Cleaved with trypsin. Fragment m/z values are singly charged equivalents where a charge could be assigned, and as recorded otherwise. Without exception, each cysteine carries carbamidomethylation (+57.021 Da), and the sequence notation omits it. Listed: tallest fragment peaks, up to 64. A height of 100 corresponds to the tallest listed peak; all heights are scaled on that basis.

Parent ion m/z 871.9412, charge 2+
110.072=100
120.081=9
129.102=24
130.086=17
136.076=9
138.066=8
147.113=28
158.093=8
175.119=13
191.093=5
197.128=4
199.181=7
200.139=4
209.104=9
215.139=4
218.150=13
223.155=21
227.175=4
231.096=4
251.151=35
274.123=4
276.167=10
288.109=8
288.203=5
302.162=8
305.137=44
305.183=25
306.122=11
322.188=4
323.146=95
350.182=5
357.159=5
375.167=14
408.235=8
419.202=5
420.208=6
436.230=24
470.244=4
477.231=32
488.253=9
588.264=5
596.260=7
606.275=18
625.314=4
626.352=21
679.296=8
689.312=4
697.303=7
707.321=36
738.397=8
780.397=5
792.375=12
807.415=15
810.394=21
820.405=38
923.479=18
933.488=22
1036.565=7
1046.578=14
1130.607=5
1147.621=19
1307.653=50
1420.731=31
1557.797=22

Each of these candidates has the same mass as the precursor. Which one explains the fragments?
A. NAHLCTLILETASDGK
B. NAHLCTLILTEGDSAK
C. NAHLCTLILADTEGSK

B fits best. The matched b and y ions number 17 for A, 21 for B and 17 for C.

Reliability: 99%
Peak identities: 110.072 (imm(H)); 129.102 (y1-H2O); 130.086 (y1-NH3); 147.113 (y1); 158.093 (a2); 197.128 (internal-TL-H2O); 199.181 (internal-LI-CO); 200.139 (y2-H2O); 209.104 (internal-AH); 215.139 (internal-TL); 218.150 (y2); 223.155 (internal-HL-CO); 227.175 (internal-LI); 231.096 (internal-TE); 251.151 (internal-HL); 274.123 (internal-LC); 305.137 (b3-H2O); 305.183 (y3); 306.122 (b3-NH3); 322.188 (internal-AHL); 323.146 (b3); 357.159 (internal-LCT-H2O); 375.167 (internal-LCT); 408.235 (a4); 419.202 (b4-NH3); 420.208 (y4); 436.230 (b4); 477.231 (y5); 488.253 (internal-LCTL); 588.264 (y6-H2O); 596.260 (b5); 606.275 (y6); 625.314 (b11-NH3²⁺); 679.296 (b6-H2O); 689.312 (y7-H2O); 697.303 (b6); 707.321 (y7); 792.375 (b7-H2O); 810.394 (b7); 820.405 (y8); 923.479 (b8); 933.488 (y9); 1036.565 (b9); 1046.578 (y10); 1147.621 (y11); 1307.653 (y12); 1420.731 (y13); 1557.797 (y14)